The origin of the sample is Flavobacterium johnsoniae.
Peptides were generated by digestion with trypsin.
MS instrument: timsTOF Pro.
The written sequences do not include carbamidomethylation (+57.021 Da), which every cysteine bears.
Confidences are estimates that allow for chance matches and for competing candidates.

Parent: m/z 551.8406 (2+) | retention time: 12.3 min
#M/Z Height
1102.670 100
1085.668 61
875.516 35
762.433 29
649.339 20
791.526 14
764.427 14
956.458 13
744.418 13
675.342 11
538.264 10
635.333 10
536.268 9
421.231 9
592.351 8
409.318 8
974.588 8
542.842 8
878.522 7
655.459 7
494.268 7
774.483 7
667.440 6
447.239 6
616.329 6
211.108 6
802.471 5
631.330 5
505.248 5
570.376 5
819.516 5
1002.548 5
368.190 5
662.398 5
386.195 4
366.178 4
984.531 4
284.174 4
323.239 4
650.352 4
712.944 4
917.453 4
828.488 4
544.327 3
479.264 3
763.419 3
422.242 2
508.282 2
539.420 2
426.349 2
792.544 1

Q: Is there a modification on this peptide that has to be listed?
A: No modification to report.

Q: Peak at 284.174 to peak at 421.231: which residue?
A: The two peaks differ by 137.057; this matches histidine (H), residue mass 137.059.

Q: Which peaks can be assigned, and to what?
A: 284.17 -> y2+ +HK, 421.23 -> y3+ +H, 536.27 -> y4+ +D, 762.43 -> y6+ +IL, 875.52 -> y7+ +L, 974.59 -> y8+ +V, 819.52 -> b7+, 631.33 -> y5-H2O+, 744.42 -> y6-H2O+, 791.53 -> a7+, 542.84 -> precursor-H2O++, 366.18 -> internal LDH, 479.26 -> internal ILDH

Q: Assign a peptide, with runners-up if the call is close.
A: KVLILDHHK (99%)

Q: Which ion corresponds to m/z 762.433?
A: Assignment for m/z 762.433: y6+, i.e. the last 6 residues (ILDHHK), charge 1+.